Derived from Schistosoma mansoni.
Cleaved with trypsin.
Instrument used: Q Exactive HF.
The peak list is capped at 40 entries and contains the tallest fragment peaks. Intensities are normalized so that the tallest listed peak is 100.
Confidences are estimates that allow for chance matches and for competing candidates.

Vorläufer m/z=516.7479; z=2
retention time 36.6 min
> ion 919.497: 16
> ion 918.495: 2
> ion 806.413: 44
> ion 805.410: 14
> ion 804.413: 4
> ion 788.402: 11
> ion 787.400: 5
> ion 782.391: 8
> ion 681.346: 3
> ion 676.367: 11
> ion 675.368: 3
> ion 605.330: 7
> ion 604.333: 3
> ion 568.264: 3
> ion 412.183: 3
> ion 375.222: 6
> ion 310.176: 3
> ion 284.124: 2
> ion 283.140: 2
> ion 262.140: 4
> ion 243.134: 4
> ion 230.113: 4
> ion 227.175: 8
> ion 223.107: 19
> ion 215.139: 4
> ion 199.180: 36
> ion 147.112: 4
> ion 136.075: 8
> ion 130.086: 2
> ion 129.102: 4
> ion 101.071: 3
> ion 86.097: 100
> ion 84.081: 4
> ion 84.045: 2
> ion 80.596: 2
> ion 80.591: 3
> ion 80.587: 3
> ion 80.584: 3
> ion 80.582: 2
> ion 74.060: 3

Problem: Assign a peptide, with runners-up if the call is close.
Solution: SYTLEEYK
How sure: almost certain

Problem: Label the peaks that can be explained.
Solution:
86.10  imm L/I
223.11  a2
136.08  imm Y
782.39  y6
147.11  y1
84.08  imm K-17
129.10  y1-18
243.13  internal-LE
215.14  internal-TL
310.18  y2
568.26  y4
681.35  y5
74.06  imm T
130.09  y1-17
84.05  imm E-18
Probable co-eluting peptide: ILEATQLDK [z=2] - b2 227.18, y2 262.14, y3 375.22, y5 604.33, y6 675.37, y7 804.41